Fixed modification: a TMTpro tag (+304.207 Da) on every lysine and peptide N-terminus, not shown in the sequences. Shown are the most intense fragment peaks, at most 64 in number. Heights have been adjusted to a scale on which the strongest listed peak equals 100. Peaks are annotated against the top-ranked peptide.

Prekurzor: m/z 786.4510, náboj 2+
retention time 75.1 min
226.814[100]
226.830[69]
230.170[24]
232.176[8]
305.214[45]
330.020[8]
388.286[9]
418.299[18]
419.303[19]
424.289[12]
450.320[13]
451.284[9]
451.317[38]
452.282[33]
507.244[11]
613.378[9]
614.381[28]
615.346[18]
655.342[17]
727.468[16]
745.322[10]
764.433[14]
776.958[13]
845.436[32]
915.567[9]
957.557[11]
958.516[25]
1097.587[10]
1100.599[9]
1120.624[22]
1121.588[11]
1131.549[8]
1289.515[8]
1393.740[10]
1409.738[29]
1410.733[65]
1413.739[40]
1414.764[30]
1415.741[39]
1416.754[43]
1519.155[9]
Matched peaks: y1 +K (451.317), y2 +Y (614.381), y3 +L (727.468), y5 +TE (957.557), y6 +Y (1120.624), b1 +F (452.282), b2 +Y (615.346), b4 +TE (845.436), b5 +L (958.516), b6 +Y (1121.588), a1 (424.289), internal-YTEL (507.244), intact tag (305.214)
Top candidate: FYTELYK [high]
PTMs: only the fixed ones | Elemental formula: C64[13C]14H116N10[15N]4O19 | Calculated monoisotopic mass: 1570.8892 Da | Precursor mass error: -1.1 ppm | Matched intensity: 32% | Bond coverage: 5 of 6 | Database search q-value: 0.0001 | Protein: Biosynthetic arginine decarboxylase (speA, Q6MQU4) | Protein positions: 296-302 | Protein's organism: Bdellovibrio bacteriovorus | Measured neutral mass: 1570.887 Da | Stretches of unproven order: T3-E4

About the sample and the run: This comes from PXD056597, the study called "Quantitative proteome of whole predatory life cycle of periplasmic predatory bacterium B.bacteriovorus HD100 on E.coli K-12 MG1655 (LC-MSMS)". Source organism: Bdellovibrio bacteriovorus HD100. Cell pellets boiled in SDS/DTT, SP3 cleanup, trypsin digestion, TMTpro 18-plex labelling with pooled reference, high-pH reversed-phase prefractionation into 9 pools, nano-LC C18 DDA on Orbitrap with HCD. Sample conditions: strain: HD100 and K-12 MG1655; material: cell pellet; genotype: wild type; medium: Ca/HEPES buffer. Proteins were subjected to digestion with trypsin. These spectra were measured on Orbitrap Fusion Lumos.